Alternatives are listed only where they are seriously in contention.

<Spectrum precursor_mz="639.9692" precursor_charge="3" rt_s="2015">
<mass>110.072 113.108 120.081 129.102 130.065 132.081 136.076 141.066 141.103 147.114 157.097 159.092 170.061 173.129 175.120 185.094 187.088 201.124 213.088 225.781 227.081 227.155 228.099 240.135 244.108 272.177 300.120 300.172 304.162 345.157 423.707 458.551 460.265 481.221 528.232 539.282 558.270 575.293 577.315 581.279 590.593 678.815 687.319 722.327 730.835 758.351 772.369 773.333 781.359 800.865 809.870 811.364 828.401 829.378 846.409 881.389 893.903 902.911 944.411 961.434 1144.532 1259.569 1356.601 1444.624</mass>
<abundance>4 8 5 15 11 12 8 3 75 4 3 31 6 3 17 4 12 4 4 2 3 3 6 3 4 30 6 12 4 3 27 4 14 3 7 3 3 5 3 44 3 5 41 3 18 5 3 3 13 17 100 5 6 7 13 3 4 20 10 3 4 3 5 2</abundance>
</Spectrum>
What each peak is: int SP-CO = 157.097; W immonium = 159.092; int SI-CO = 173.129; y1 = 175.120; int SP = 185.094; int SI = 201.124; int PD = 213.088; int WG = 244.108; a2 = 272.177; int SPD = 300.120; b2 = 300.172; y2 = 304.162; int WGT = 345.157; y7 2+ = 423.707; y3 = 460.265; y8 2+ = 481.221; int PDSID = 528.232; y4 = 575.293; y10 2+ = 581.279; y12 2+ = 687.319; y13-NH3 2+ = 722.327; y13 2+ = 730.835; y6-NH3 = 758.351; y14 2+ = 781.359; y15-H2O 2+ = 800.865; y15 2+ = 809.870; y7-H2O = 828.401; y7-NH3 = 829.378; y7 = 846.409; y16-H2O 2+ = 893.903; y16 2+ = 902.911; y8-NH3 = 944.411; y8 = 961.434; y10-NH3 = 1144.532; y12-NH3 = 1356.601
What it could be: {"IWGTSPDSIDAAEDRER": "99%"}
PTMs: none
Molecular formula: C80H124N24O31
Calculated mass: 1916.8864 Da
Precursor mass error: -0.3 ppm
Bond coverage: 12 of 16

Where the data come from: The sample was digested using trypsin. The fragments were produced by HCD.